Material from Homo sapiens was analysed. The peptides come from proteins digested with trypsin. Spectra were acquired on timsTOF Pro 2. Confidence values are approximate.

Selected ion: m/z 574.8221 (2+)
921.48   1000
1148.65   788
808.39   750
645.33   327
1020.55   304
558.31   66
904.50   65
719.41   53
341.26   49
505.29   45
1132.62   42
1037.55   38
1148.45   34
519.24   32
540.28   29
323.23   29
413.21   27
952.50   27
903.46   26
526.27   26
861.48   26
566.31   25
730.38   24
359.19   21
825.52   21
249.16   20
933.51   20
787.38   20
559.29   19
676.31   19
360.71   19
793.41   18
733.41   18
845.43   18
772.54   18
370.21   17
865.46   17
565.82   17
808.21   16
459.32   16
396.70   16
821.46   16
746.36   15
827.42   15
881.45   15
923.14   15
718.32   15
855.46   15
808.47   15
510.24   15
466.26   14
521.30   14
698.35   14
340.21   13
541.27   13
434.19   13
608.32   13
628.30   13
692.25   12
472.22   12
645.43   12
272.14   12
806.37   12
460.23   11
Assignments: 558.31 y_5+, 645.33 y_6+ +S, 808.39 y_7+ +Y, 921.48 y_8+ +I, 1020.55 y_9+ +V, 341.26 b_3+ +KVI, 719.41 b_6+ +YSQ, 413.21 y_4-NH3+, 540.28 y_5-H2O+, 541.27 y_5-NH3+, 628.30 y_6-NH3+, 903.46 y_8-H2O+, 565.82 prec-H2O++, 566.31 prec-NH3++, 1148.65 prec+
Best candidate: KVIYSQPSAR (high)
Explained intensity: 78%; Bonds covered: 6 of 9; Taxon: Homo sapiens; Residues whose order the peaks leave open: P7-R10